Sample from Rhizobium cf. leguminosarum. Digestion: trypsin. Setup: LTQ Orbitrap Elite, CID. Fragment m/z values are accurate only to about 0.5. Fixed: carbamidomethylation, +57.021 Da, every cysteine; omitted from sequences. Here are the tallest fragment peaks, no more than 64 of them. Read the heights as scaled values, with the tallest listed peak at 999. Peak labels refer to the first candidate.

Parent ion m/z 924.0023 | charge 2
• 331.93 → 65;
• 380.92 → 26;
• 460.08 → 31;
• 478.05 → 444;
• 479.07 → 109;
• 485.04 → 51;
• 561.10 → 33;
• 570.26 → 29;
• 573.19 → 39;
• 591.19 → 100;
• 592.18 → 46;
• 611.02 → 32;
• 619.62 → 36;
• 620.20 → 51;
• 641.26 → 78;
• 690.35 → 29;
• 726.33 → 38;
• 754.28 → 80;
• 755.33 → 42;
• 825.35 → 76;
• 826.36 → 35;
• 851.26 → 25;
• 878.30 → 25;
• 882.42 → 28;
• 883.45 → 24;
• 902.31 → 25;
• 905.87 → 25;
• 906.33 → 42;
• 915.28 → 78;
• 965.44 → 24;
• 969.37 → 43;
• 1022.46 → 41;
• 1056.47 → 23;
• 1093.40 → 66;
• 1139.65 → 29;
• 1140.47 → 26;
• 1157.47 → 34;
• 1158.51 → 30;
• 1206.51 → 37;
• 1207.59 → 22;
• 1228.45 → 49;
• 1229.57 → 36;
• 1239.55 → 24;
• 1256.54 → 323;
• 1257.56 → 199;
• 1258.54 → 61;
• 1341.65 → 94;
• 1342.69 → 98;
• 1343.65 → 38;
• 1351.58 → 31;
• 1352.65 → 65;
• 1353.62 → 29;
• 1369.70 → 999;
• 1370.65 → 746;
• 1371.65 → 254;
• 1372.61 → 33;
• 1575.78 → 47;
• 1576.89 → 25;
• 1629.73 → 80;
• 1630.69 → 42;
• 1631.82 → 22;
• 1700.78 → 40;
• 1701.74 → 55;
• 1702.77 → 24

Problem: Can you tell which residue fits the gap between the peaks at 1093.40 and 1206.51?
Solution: The interval measures 113.11 and matches leucine or isoleucine (L/I), residue mass 113.08.

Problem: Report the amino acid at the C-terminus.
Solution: Lysine, i.e. K.

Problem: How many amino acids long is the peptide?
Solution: Residues: 17.

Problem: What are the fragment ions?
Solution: y4-H2O+ 460.08, y4+ 478.05, y4+ isotope 479.07, y5-H2O+ 573.19, y5+ 591.19, y5+ isotope 592.18, b5+ 641.26, y6+ 690.35, a6+ 726.33, b6+ 754.28, b6+ isotope 755.33, b7+ 825.35, b7+ isotope 826.36, y8+ 878.30, b8+ 882.42, y9+ 965.44, b9+ 969.37, y10+ 1022.46, b10+ 1056.47, y11+ 1093.40, b11+ 1157.47, b11+ isotope 1158.51, y12+ 1206.51, y12+ isotope 1207.59, b12-NH3+ 1239.55, b12+ 1256.54, b12+ isotope 1257.56, a13+ 1341.65, b13-H2O+ 1351.58, b13-NH3+ 1352.65, b13-NH3+ isotope 1353.62, b13+ 1369.70, b13+ isotope 1370.65, y15+ 1575.78, y15+ isotope 1576.89, b15+ 1629.73, b15+ isotope 1630.69, b16+ 1700.78

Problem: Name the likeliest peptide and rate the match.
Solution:
* RDQIQIAGSSTVLPYAK, probability 99%

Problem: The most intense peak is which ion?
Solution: m/z 1369.70 represents b13+, namely the first 13 residues (RDQIQIAGSSTVL), charge 1+.

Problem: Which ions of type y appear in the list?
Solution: y4, y5, y6, y8, y9, y10, y11, y12 and y15.